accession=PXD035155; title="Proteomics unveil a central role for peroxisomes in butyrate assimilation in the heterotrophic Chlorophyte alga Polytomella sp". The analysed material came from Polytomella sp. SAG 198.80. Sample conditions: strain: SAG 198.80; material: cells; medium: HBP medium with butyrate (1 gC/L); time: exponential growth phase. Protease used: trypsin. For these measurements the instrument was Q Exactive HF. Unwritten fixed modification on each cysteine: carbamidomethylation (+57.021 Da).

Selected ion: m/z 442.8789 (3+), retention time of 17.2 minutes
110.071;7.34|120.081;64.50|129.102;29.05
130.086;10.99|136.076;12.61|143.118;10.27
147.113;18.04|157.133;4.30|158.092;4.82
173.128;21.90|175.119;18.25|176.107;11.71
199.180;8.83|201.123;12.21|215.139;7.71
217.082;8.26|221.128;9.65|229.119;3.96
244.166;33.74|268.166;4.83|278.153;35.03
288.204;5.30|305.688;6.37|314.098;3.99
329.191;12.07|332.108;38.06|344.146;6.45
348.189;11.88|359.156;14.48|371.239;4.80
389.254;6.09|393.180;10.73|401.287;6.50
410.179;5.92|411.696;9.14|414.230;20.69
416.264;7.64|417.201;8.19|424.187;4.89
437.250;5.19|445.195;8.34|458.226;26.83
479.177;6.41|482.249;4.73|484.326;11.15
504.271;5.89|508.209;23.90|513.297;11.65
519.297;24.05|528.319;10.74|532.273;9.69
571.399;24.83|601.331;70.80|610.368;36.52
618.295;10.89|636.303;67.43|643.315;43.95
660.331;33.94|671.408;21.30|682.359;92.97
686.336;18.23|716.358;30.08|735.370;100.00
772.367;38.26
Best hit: FTDDIVKDDMK (99%)
Mods: none
Theoretical neutral mass: 1325.6173 Da
Error: -1.8 ppm
Matched intensity: 39%
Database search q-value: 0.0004
Neutral mass: 1325.615 Da
Residues the ladder does not order: F1-D3
Peak annotations: [(120.081, "imm. F"), (129.102, "y(1)-18"), (130.086, "y(1)-17"), (147.113, "y(1)"), (221.128, "a(2)"), (278.153, "y(2)"), (314.098, "internal-TDD-18"), (332.108, "internal-TDD"), (344.146, "internal-DDI"), (359.156, "internal-KDD"), (393.180, "y(3)"), (445.195, "internal-TDDI"), (458.226, "internal-VKDD"), (479.177, "b(4)"), (482.249, "y(8)(2+)"), (508.209, "y(4)"), (618.295, "y(5)-18"), (636.303, "y(5)"), (735.370, "y(6)")]